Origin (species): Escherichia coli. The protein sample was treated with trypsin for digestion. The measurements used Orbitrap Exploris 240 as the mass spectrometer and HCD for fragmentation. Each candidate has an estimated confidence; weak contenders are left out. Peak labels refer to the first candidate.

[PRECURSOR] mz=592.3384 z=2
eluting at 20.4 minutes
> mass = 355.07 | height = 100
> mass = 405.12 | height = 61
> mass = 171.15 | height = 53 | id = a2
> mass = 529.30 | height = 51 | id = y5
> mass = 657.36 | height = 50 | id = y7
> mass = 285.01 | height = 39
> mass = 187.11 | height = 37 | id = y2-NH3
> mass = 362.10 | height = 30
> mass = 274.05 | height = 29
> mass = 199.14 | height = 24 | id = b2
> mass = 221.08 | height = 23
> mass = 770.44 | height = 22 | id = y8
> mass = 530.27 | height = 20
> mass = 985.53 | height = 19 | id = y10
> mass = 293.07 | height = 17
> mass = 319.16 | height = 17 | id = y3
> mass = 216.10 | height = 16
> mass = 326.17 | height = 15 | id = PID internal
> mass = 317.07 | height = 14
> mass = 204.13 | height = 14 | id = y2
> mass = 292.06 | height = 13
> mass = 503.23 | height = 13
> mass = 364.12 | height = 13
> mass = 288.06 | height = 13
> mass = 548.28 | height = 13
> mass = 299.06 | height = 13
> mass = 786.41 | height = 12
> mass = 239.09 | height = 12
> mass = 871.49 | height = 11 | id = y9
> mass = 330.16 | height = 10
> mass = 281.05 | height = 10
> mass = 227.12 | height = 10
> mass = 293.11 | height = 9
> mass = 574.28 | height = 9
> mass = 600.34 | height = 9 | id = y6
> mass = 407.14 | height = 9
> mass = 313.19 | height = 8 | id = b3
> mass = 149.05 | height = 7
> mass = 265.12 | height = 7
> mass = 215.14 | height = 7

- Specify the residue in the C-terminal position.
  Lysine (K)

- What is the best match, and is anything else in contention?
  VVNTLGAPIDGK (prob. 99%)

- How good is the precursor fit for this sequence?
  Expected m/z 592.3377; deviation +1.2 ppm.

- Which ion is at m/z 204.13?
  That's y2 at m/z 204.13, in other words the last 2 residues (GK), charge 1+.

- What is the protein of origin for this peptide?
  ATP synthase subunit alpha (atpA, P0ABB2), residues 107 to 118.

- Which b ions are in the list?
  b2 and b3.